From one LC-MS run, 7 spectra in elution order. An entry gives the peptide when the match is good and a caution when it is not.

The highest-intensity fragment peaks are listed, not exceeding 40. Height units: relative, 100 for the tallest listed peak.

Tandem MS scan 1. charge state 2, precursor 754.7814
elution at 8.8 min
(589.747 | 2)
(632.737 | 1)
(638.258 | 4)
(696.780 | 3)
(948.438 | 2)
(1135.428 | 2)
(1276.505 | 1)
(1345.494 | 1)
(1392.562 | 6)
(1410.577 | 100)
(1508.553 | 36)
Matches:
1. YS(+79.97)DDGNRETDEK: 0.90
PTMs: phosphorylation on S2
Precursor neutral mass: 1507.548 Da
Order taken from the database: G5-K12
Peak annotations:
(589.747 | 2) = y10^2+
(632.737 | 1) = b11-H3PO4^2+
(638.258 | 4) = unknown
(696.780 | 3) = unknown
(948.438 | 2) = y8
(1135.428 | 2) = b10-H3PO4
(1276.505 | 1) = unknown
(1345.494 | 1) = y11
(1392.562 | 6) = unknown
(1410.577 | 100) = unknown
(1508.553 | 36) = prec

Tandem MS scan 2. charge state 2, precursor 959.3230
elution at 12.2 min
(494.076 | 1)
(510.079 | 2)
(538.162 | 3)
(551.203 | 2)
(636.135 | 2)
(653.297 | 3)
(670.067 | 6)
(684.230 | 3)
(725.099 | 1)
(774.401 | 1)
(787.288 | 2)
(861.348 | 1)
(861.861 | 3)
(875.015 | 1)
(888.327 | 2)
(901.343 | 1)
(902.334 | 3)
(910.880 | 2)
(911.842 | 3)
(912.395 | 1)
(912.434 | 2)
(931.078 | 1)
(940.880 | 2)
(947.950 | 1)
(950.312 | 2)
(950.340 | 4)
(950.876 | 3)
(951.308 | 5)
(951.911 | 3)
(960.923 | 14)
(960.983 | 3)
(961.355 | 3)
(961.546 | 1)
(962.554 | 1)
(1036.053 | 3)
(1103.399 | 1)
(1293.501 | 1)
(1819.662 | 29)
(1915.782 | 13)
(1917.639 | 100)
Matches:
1. KS(+79.97)DASDMNSDTS(+79.97)PSC(+57.02)R: 0.15
2. KSDAS(+79.97)DMNSDTS(+79.97)PSC(+57.02)R: 0.10
3. KS(+79.97)DASDMNSDTSPS(+79.97)C(+57.02)R: 0.10
4. KSDAS(+79.97)DMNSDTSPS(+79.97)C(+57.02)R: 0.05
5. something else: 0.60
The peaks do not settle the modification site.
Precursor neutral mass: 1916.631 Da
Peak annotations (first sequence):
(494.076 | 1) = unknown
(510.079 | 2) = unknown
(538.162 | 3) = unknown
(551.203 | 2) = unknown
(636.135 | 2) = unknown
(653.297 | 3) = unknown
(670.067 | 6) = unknown
(684.230 | 3) = b6
(725.099 | 1) = unknown
(774.401 | 1) = unknown
(787.288 | 2) = y6
(861.348 | 1) = unknown
(861.861 | 3) = unknown
(875.015 | 1) = unknown
(888.327 | 2) = unknown
(901.343 | 1) = unknown
(902.334 | 3) = unknown
(910.880 | 2) = unknown
(911.842 | 3) = unknown
(912.395 | 1) = unknown
(912.434 | 2) = unknown
(931.078 | 1) = unknown
(940.880 | 2) = unknown
(947.950 | 1) = unknown
(950.312 | 2) = prec-H2O^2+
(950.340 | 4) = unknown
(950.876 | 3) = unknown
(951.308 | 5) = unknown
(951.911 | 3) = unknown
(960.923 | 14) = unknown
(960.983 | 3) = unknown
(961.355 | 3) = unknown
(961.546 | 1) = unknown
(962.554 | 1) = unknown
(1036.053 | 3) = unknown
(1103.399 | 1) = y9
(1293.501 | 1) = unknown
(1819.662 | 29) = unknown
(1915.782 | 13) = unknown
(1917.639 | 100) = prec

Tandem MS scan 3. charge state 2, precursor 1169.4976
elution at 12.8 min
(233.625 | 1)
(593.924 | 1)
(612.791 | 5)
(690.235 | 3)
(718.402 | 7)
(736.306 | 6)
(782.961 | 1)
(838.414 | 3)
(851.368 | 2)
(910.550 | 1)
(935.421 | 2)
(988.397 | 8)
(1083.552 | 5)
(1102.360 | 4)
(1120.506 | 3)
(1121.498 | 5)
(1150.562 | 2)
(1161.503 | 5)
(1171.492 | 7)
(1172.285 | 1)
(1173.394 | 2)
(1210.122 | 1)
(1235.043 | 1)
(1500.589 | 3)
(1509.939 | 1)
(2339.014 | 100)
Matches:
1. VQQSSESSTSS(+79.97)PSQHEATPGAR: 0.25
2. VQQSSESSTS(+79.97)SPSQHEATPGAR: 0.05
3. VQQSSESS(+79.97)TSSPSQHEATPGAR: 0.05
4. VQQSSES(+79.97)STSSPSQHEATPGAR: 0.05
5. something else: 0.60
The peaks do not settle the modification site.
Precursor neutral mass: 2336.981 Da
Peak annotations (first sequence):
(233.625 | 1) = unknown
(593.924 | 1) = unknown
(612.791 | 5) = unknown
(690.235 | 3) = unknown
(718.402 | 7) = unknown
(736.306 | 6) = unknown
(782.961 | 1) = unknown
(838.414 | 3) = y8
(851.368 | 2) = unknown
(910.550 | 1) = unknown
(935.421 | 2) = unknown
(988.397 | 8) = unknown
(1083.552 | 5) = unknown
(1102.360 | 4) = unknown
(1120.506 | 3) = prec-H3PO4^2+
(1121.498 | 5) = unknown
(1150.562 | 2) = y11
(1161.503 | 5) = unknown
(1171.492 | 7) = unknown
(1172.285 | 1) = unknown
(1173.394 | 2) = unknown
(1210.122 | 1) = unknown
(1235.043 | 1) = unknown
(1500.589 | 3) = b14
(1509.939 | 1) = unknown
(2339.014 | 100) = unknown

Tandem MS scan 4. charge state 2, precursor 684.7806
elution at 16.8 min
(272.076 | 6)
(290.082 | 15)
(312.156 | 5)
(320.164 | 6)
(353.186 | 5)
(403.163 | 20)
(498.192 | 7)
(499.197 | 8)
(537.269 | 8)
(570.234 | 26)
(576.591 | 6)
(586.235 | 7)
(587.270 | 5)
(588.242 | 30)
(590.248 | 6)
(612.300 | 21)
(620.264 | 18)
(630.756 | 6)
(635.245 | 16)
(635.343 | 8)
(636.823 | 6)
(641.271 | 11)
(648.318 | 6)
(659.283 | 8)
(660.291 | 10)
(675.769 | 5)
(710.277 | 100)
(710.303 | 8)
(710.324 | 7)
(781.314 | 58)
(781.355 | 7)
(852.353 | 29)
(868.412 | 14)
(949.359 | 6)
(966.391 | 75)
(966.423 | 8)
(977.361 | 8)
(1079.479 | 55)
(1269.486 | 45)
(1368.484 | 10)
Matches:
1. EC(+57.02)INAAPDS(+79.97)PSK: 0.65
2. EC(+57.02)INAAPDSPS(+79.97)K: 0.30
The peaks do not settle the modification site.
Precursor neutral mass: 1367.547 Da
Peak annotations (first sequence):
(272.076 | 6) = unknown
(290.082 | 15) = b2
(312.156 | 5) = unknown
(320.164 | 6) = unknown
(353.186 | 5) = unknown
(403.163 | 20) = b3
(498.192 | 7) = y4
(499.197 | 8) = b4-H2O
(537.269 | 8) = unknown
(570.234 | 26) = b5-H2O
(576.591 | 6) = unknown
(586.235 | 7) = unknown
(587.270 | 5) = unknown
(588.242 | 30) = b5
(590.248 | 6) = unknown
(612.300 | 21) = y6-H3PO4
(620.264 | 18) = y11^2+
(630.756 | 6) = unknown
(635.245 | 16) = unknown
(635.343 | 8) = unknown
(636.823 | 6) = unknown
(641.271 | 11) = b6-H2O
(648.318 | 6) = unknown
(659.283 | 8) = b6
(660.291 | 10) = unknown
(675.769 | 5) = prec-H2O^2+
(710.277 | 100) = y6
(710.303 | 8) = unknown
(710.324 | 7) = unknown
(781.314 | 58) = y7
(781.355 | 7) = unknown
(852.353 | 29) = y8
(868.412 | 14) = y9-H3PO4
(949.359 | 6) = y9-NH3
(966.391 | 75) = y9
(966.423 | 8) = unknown
(977.361 | 8) = unknown
(1079.479 | 55) = y10
(1269.486 | 45) = unknown
(1368.484 | 10) = unknown

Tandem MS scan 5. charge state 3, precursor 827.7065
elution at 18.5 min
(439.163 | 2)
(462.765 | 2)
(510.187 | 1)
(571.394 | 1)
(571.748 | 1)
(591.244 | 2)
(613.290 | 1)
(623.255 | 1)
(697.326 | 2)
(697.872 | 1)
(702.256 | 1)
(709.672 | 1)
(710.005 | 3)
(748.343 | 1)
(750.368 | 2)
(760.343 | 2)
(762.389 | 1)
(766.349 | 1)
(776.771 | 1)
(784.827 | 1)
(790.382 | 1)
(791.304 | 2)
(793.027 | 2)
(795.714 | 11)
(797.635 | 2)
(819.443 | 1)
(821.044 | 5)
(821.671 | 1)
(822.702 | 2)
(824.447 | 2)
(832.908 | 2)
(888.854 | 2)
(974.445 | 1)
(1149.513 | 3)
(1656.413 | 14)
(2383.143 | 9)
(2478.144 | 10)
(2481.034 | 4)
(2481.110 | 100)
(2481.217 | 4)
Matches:
1. S(+79.97)PAPVQSPRPQSQPPHSSPS(+79.97)PR: 0.35
2. S(+79.97)PAPVQSPRPQSQPPHSS(+79.97)PSPR: 0.15
3. something else: 0.50
The peaks do not settle the modification site.
Precursor neutral mass: 2480.098 Da
Peak annotations (first sequence):
(439.163 | 2) = y3
(462.765 | 2) = unknown
(510.187 | 1) = unknown
(571.394 | 1) = unknown
(571.748 | 1) = unknown
(591.244 | 2) = unknown
(613.290 | 1) = b11^2+
(623.255 | 1) = y5
(697.326 | 2) = unknown
(697.872 | 1) = unknown
(702.256 | 1) = unknown
(709.672 | 1) = unknown
(710.005 | 3) = unknown
(748.343 | 1) = unknown
(750.368 | 2) = unknown
(760.343 | 2) = b14-H2O^2+
(762.389 | 1) = unknown
(766.349 | 1) = unknown
(776.771 | 1) = unknown
(784.827 | 1) = unknown
(790.382 | 1) = unknown
(791.304 | 2) = unknown
(793.027 | 2) = unknown
(795.714 | 11) = unknown
(797.635 | 2) = unknown
(819.443 | 1) = unknown
(821.044 | 5) = unknown
(821.671 | 1) = unknown
(822.702 | 2) = unknown
(824.447 | 2) = unknown
(832.908 | 2) = unknown
(888.854 | 2) = unknown
(974.445 | 1) = unknown
(1149.513 | 3) = unknown
(1656.413 | 14) = unknown
(2383.143 | 9) = unknown
(2478.144 | 10) = unknown
(2481.034 | 4) = unknown
(2481.110 | 100) = prec
(2481.217 | 4) = unknown

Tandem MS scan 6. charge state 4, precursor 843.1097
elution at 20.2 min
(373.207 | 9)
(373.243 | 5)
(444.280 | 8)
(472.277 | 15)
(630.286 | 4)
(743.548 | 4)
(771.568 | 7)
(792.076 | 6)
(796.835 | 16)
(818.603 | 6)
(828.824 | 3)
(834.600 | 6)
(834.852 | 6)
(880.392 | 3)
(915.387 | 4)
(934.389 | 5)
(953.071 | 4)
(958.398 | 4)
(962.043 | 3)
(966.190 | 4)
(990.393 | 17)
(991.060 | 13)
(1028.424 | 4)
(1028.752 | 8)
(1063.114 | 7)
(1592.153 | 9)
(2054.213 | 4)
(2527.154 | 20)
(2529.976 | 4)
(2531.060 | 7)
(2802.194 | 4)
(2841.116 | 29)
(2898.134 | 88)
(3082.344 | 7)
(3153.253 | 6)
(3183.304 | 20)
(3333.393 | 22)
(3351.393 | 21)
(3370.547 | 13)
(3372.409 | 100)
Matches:
1. VSTLAGPSSDDENEEES(+79.97)KPEKEDEPQEDAK: 0.20
2. VSTLAGPS(+79.97)SDDENEEESKPEKEDEPQEDAK: 0.20
3. VSTLAGPSS(+79.97)DDENEEESKPEKEDEPQEDAK: 0.15
4. something else: 0.45
The peaks do not settle the modification site.
Precursor neutral mass: 3368.410 Da
Peak annotations (first sequence):
(373.207 | 9) = internal STLA
(373.243 | 5) = unknown
(444.280 | 8) = a5
(472.277 | 15) = b5
(630.286 | 4) = unknown
(743.548 | 4) = unknown
(771.568 | 7) = unknown
(792.076 | 6) = unknown
(796.835 | 16) = unknown
(818.603 | 6) = unknown
(828.824 | 3) = unknown
(834.600 | 6) = unknown
(834.852 | 6) = unknown
(880.392 | 3) = unknown
(915.387 | 4) = unknown
(934.389 | 5) = unknown
(953.071 | 4) = unknown
(958.398 | 4) = unknown
(962.043 | 3) = unknown
(966.190 | 4) = unknown
(990.393 | 17) = y26^3+
(991.060 | 13) = unknown
(1028.424 | 4) = unknown
(1028.752 | 8) = unknown
(1063.114 | 7) = unknown
(1592.153 | 9) = y28^2+
(2054.213 | 4) = unknown
(2527.154 | 20) = unknown
(2529.976 | 4) = unknown
(2531.060 | 7) = unknown
(2802.194 | 4) = unknown
(2841.116 | 29) = y24
(2898.134 | 88) = y25
(3082.344 | 7) = unknown
(3153.253 | 6) = unknown
(3183.304 | 20) = y28
(3333.393 | 22) = unknown
(3351.393 | 21) = unknown
(3370.547 | 13) = unknown
(3372.409 | 100) = unknown

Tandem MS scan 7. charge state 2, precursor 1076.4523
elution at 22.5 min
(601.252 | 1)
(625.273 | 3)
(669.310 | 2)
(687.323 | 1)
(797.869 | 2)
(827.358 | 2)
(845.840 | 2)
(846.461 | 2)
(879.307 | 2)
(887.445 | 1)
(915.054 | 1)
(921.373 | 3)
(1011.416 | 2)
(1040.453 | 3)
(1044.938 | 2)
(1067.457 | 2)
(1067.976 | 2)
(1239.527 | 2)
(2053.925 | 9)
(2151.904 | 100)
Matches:
1. LSSSSPGATVS(+79.97)PSSSDAEYDK: 0.30
2. LSSSSPGATVSPSS(+79.97)SDAEYDK: 0.10
3. LSSSSPGATVSPS(+79.97)SSDAEYDK: 0.10
4. LSSSSPGATVSPSSS(+79.97)DAEYDK: 0.05
5. something else: 0.45
The peaks do not settle the modification site.
Precursor neutral mass: 2150.890 Da
Peak annotations (first sequence):
(601.252 | 1) = unknown
(625.273 | 3) = y5
(669.310 | 2) = b8-H2O
(687.323 | 1) = b8
(797.869 | 2) = unknown
(827.358 | 2) = unknown
(845.840 | 2) = y16^2+
(846.461 | 2) = unknown
(879.307 | 2) = unknown
(887.445 | 1) = b10
(915.054 | 1) = unknown
(921.373 | 3) = unknown
(1011.416 | 2) = y20-NH3^2+
(1040.453 | 3) = unknown
(1044.938 | 2) = unknown
(1067.457 | 2) = prec-H2O^2+
(1067.976 | 2) = unknown
(1239.527 | 2) = unknown
(2053.925 | 9) = unknown
(2151.904 | 100) = prec

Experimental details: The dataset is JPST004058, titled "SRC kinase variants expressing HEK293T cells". The biological material was derived from Homo sapiens. The sample: strain: HEK293T; material: cell lysate; extract: TiO2 phosphopeptide enrichment. The proteins were cleaved with trypsin.